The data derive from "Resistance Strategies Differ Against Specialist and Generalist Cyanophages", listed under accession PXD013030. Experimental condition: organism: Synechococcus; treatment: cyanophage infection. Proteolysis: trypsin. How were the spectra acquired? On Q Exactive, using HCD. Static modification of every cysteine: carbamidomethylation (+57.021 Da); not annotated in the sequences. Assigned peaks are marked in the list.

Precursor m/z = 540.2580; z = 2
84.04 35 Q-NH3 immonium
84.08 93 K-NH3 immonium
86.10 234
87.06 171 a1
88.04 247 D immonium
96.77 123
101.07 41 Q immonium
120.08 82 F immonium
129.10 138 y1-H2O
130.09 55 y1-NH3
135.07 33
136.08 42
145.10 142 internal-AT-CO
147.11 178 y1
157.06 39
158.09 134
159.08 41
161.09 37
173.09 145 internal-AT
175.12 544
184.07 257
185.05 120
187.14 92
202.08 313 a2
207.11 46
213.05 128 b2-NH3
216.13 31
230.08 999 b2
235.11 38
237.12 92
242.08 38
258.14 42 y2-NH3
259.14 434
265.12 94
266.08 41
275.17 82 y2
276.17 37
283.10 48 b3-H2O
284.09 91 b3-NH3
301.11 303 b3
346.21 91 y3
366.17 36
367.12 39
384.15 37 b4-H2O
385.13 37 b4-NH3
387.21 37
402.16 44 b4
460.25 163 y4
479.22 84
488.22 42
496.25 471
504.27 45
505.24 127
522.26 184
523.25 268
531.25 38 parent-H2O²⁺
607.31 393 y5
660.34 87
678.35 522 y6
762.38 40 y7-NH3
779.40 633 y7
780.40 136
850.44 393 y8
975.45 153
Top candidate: NDATAFNAQK
Assignment confidence: 0.99
Molecular formula: C45H70N14O17; Monoisotopic mass: 1078.5043 Da; Explained intensity: 57%; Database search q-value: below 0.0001; Precursor neutral mass: 1078.501 Da